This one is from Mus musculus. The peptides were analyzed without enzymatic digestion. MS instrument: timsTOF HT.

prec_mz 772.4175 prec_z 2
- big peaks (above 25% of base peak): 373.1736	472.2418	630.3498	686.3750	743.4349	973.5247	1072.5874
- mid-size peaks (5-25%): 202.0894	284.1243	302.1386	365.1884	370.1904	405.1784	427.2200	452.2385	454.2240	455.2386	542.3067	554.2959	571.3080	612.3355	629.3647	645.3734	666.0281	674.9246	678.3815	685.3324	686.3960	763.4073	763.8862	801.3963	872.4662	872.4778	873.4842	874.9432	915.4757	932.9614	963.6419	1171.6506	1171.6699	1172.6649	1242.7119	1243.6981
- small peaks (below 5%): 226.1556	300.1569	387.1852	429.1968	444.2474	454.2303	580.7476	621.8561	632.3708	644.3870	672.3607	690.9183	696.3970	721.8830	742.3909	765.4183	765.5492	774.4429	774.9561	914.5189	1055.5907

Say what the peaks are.
- 630.3498: y5
- 743.4349: y6 +I
- 872.4778: y7 +E
- 973.5247: y8 +T
- 1072.5874: y9 +V
- 1171.6506: y10 +V
- 1242.7119: y11 +A
- 621.8561: y11++
- 686.3750: y12++ +E
- 721.8830: y13++ +A
- 302.1386: b3 +TAE
- 373.1736: b4 +A
- 472.2418: b5 +V
- 571.3080: b6 +V
- 672.3607: b7 +T
- 801.3963: b8 +E
- 387.1852: y3-H2O
- 612.3355: y5-H2O
- 284.1243: b3-H2O
- 454.2303: b5-H2O
- 444.2474: a5
- 763.4073: parent-H2O++
- 226.1556: internal PK
- 300.1569: internal EAV

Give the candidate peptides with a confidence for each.
#1 TAEAVVTEIPKEEK, 0.99